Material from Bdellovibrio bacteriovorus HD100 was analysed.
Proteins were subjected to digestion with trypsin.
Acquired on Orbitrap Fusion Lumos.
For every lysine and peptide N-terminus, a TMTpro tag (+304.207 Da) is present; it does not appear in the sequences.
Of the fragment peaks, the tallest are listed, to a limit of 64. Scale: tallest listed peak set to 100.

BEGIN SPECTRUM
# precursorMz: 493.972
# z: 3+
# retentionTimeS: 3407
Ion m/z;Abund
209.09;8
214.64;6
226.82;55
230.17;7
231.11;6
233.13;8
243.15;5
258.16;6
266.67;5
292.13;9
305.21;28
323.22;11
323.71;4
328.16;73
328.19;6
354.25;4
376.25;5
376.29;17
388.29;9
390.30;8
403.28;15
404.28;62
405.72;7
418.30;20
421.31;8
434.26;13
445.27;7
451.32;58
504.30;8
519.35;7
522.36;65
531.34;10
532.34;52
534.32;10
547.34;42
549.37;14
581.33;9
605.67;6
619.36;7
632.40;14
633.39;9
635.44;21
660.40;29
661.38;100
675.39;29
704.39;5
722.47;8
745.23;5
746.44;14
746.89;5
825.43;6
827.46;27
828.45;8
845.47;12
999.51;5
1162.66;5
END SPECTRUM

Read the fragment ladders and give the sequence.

The precursor has m/z 493.972 and charge 3+, which gives a neutral mass of 1478.894 Da.

Reading the y ions from the C-terminus, with water plus a proton (19.018) as the start:
y1 451.32: +432.30 = K(+304.21)
y2 522.36: +71.04 = A
y3 635.44: +113.08 = L/I
y4 722.47: +87.03 = S
Last y -> MH+ (whole peptide): 757.43 = a stretch that the mass alone does not identify

b series, N-terminal end first, starting from the mass of a proton (1.007):
b1 418.30: +417.29 = L/I with the terminal +304.21
b2 547.34: +129.04 = E
b3 661.38: +114.04 = N
b5 845.47: +184.09 = maybe P + S; order not shown
Difference between MH+ less water and the last b ion: 616.42 = a stretch that the mass alone does not identify

Across the two ladders, b 661.38 to the complement of y 722.47: 97.06 = P

The peptide matched here is LENPSIAK; its mass is calculated as 1478.895 Da. The masses do not tell L from I, so that choice is not read from the ladders.

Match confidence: high, 99%
Assignments: {"tag ion": 305.21, "a1": 390.30, "b1": 418.30, "y1": 451.32, "a2": 519.35, "y2": 522.36, "b2": 547.34, "a3": 633.39, "y3": 635.44, "b3": 661.38, "y4": 722.47, "b5-H2O": 827.46, "b5-NH3": 828.45, "b5": 845.47}